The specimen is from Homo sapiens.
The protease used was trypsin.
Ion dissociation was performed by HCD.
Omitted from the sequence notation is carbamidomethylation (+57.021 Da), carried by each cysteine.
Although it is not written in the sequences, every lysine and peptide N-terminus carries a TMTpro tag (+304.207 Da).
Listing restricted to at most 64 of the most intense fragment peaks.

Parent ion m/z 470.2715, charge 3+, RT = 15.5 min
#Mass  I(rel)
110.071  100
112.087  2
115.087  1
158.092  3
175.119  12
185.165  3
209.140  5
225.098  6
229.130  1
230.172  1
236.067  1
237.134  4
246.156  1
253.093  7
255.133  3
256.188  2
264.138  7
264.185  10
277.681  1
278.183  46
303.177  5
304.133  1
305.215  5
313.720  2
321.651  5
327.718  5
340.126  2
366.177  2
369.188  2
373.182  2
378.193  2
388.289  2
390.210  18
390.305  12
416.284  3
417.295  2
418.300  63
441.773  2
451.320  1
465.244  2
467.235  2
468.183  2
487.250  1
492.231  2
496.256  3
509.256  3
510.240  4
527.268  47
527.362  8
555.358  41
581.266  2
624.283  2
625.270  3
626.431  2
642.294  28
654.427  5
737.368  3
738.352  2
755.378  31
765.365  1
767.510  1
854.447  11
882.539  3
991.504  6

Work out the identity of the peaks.
imm(H) (110.071); imm(R-NH3) (112.087); y1-NH3 (158.092); y1 (175.119); HV-CO internal (209.140); HS internal (225.098); y2-NH3 (229.130); HV internal (237.134); y2 (246.156); DH internal (253.093); y5-H2O++ (255.133); y5++ (264.138); b2++ (278.183); y3 (303.177); whole tag (305.215); y6++ (321.651); b3++ (327.718); DHS internal (340.126); IDH internal (366.177); y7-H2O++ (369.188); y4-NH3 (373.182); y7++ (378.193); y4 (390.210); a1 (390.305); b1 (418.300); b5++ (441.773); HVID internal (465.244); y9-H2O++ (487.250); y9++ (496.256); y5-H2O (509.256); y5-NH3 (510.240); y5 (527.268); a2 (527.362); b2 (555.358); y6-H2O (624.283); y6-NH3 (625.270); a3 (626.431); y6 (642.294); b3 (654.427); y7-H2O (737.368); y7-NH3 (738.352); y7 (755.378); b4 (767.510); y8 (854.447); b5 (882.539); y9 (991.504)

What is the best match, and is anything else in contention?
IHVIDHSGAR - 99%

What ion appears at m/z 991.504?
m/z 991.504 represents y9, namely the last 9 residues (HVIDHSGAR), charge 1+.